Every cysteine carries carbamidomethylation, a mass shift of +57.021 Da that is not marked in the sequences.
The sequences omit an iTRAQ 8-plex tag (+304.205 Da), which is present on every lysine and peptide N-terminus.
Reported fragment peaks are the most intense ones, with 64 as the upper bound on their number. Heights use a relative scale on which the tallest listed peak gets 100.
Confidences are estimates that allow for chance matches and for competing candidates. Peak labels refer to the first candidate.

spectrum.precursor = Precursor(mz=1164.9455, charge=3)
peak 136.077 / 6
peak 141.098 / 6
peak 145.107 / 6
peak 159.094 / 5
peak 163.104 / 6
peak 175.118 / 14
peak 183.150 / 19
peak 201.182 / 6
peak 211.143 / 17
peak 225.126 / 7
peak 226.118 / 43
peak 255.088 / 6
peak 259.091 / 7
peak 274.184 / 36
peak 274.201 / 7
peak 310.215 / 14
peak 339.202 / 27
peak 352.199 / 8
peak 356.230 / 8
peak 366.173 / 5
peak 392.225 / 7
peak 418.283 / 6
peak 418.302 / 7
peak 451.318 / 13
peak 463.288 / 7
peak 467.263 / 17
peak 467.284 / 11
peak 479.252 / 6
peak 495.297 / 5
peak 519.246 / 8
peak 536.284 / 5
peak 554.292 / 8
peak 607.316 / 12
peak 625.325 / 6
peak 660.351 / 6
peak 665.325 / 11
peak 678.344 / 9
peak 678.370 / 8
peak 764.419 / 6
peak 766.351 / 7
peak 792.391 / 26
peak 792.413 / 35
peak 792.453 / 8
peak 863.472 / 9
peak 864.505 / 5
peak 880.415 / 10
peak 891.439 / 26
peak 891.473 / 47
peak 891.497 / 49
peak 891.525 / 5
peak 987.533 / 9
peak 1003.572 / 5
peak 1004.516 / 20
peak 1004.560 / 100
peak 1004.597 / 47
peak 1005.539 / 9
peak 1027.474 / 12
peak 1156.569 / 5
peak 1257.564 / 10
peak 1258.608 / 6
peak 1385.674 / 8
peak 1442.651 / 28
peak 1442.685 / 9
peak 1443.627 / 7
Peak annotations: b(7) (1004.560), b(6) (891.473), y(2) (274.184), b(5) (792.413), y(12) (1442.651), internal IPQ (339.202), internal PQLQ (467.263), internal VIP (310.215), y(1) (175.118), y(8) (1027.474), y(5) (665.325), y(7) (880.415), y(10) (1257.564), b(7)-NH3 (987.533), internal PQLQS (554.292), b(4) (678.370), b(2) (463.288), y(6) (766.351), internal PQLQSA (625.325), b(4)-H2O (660.351), a(5) (764.419), internal PLVGQ (495.297)
Possible identities:
- SASQNVIPQLQSALPLVGQTEFNTFEDVR (very strong)
PTMs: only the fixed ones
Elemental formula: C147[13C]7H246N41[15N]O50
Calculated monoisotopic mass: 3491.8203 Da
Error: -1.6 ppm
Intensity explained: 46%
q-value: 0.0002
From protein: Lipoxygenase (Ahy_B09g095845, A0A444XH89)
Organism: Arachis hypogaea
Neutral mass: 3491.815 Da

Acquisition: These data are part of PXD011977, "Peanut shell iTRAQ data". Sample organism: Arachis hypogaea. Conditions of this sample: run type: fraction series; material: shell; extract: high-pH reversed-phase peptide fraction; itraq channels: mixed treatment conditions. For digestion, trypsin was used. Run on TripleTOF 5600.